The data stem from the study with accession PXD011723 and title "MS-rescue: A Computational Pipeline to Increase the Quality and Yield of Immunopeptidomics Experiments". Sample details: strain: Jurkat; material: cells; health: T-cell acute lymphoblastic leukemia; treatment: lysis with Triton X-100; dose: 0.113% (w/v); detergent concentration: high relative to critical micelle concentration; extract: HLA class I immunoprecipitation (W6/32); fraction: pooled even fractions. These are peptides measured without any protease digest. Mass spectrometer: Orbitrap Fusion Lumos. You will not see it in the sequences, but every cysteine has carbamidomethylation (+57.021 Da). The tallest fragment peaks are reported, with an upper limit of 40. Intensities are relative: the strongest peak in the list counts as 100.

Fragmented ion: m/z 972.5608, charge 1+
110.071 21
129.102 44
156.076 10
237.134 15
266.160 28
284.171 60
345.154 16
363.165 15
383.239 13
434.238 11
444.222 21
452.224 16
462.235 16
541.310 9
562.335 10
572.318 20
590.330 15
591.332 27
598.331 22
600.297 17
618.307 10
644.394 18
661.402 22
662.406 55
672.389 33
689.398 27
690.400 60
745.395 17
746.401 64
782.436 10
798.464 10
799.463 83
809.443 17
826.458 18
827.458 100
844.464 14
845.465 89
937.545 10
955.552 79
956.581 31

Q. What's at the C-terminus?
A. Lysine, K.

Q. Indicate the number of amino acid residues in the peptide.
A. Its length is 9 residues.

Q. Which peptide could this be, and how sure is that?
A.
#1 KVFGGTVHK (0.99)

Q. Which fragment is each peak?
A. 284.171 = y2, 383.239 = y3, 541.310 = y5, 598.331 = y6, 745.395 = y7, 844.464 = y8, 590.330 = b6, 689.398 = b7, 826.458 = b8, 129.102 = y1-H2O, 266.160 = y2-H2O, 572.318 = b6-H2O, 562.335 = a6, 661.402 = a7, 798.464 = a8, 363.165 = int FGGT, 110.071 = immonium H

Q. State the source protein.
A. GMP synthase [glutamine-hydrolyzing] (GMPS, P49915), residues 112 to 120.